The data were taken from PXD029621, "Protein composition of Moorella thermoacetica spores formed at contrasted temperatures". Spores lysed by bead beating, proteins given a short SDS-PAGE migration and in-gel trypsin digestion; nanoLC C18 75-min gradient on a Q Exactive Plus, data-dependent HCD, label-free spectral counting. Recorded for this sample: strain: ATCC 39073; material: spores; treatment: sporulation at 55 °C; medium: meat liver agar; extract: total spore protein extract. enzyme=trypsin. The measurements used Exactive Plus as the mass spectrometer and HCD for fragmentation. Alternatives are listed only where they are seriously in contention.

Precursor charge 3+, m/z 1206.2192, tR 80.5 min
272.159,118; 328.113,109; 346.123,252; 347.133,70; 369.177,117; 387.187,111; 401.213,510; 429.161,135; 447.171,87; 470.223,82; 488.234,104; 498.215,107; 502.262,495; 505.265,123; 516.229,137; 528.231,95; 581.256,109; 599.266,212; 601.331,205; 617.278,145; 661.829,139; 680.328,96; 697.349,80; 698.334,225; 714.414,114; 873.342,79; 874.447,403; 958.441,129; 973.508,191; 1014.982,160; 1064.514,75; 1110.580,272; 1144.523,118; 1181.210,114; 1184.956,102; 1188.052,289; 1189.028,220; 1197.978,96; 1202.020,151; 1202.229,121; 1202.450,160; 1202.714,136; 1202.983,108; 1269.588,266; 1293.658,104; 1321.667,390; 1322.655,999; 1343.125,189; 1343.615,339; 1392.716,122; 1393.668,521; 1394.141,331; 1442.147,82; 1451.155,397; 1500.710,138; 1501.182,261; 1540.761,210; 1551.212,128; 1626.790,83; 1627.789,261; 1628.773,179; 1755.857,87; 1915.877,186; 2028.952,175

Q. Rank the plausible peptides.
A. GLTDETVDTFYSC(+57.02)VLC(+57.02)QSFAPN(+0.98)HVC(+57.02)IVTPER
P(correct): 98%

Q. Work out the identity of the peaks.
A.
272.159  b3+
328.113  TDE-H2O internal
346.123  TDE internal
369.177  b4-H2O+
387.187  b4+
401.213  y3+
447.171  TDET internal
488.234  a5+
498.215  b5-H2O+
502.262  y4+
516.229  b5+
599.266  b6-H2O+
601.331  y5+
617.278  b6+
661.829  y11++
697.349  y12++
698.334  b7-H2O+
714.414  y6+
874.447  y7+
958.441  y16++
973.508  y8+
1014.982  y17++
1064.514  y18++
1110.580  y9+
1144.523  y19++
1188.052  y20++
1269.588  y21++
1322.655  y11+
1343.125  y22++
1343.615  y22++ M+1
1442.147  y24-H2O++
1451.155  y24++
1540.761  y13+
1551.212  y26++
1627.789  y14+
1755.857  y15+
1915.877  y16+
2028.952  y17+